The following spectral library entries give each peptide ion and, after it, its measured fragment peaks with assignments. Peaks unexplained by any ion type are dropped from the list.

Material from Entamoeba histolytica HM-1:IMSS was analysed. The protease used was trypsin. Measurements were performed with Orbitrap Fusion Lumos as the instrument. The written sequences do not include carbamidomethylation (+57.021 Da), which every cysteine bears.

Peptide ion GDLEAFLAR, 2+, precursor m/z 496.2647
112.087	11	R-NH3 immonium
120.081	87	F immonium
145.061	47	a2
158.092	30	y1-NH3
173.056	88	b2
173.092	11	int EA-CO
175.119	193	y1
183.076	12	int EA-H2O
185.128	14	int LA
191.118	17	int AF-CO
201.087	19	int EA
201.123	65	int DL-CO
215.139	119	int LE-CO
219.113	30	int AF
229.118	25	int DL
229.129	52	y2-NH3
233.164	16	int FL-CO
243.134	164	int LE
246.156	115	y2
258.145	29	a3
261.159	15	int FL
268.129	11	b3-H2O
286.140	126	b3
314.171	30	int LEA
332.197	28	int AFL
342.214	44	y3-NH3
348.155	31	int EAF
359.240	136	y3
387.187	22	a4
397.172	21	b4-H2O
415.181	28	b4
461.240	12	int LEAF
487.259	14	prec-H2O^2+
489.282	22	y4-NH3
506.308	372	y4
560.319	19	y5-NH3
577.345	999	y5
688.377	97	y6-H2O
706.387	691	y6
819.470	118	y7
Posterior probability: 99%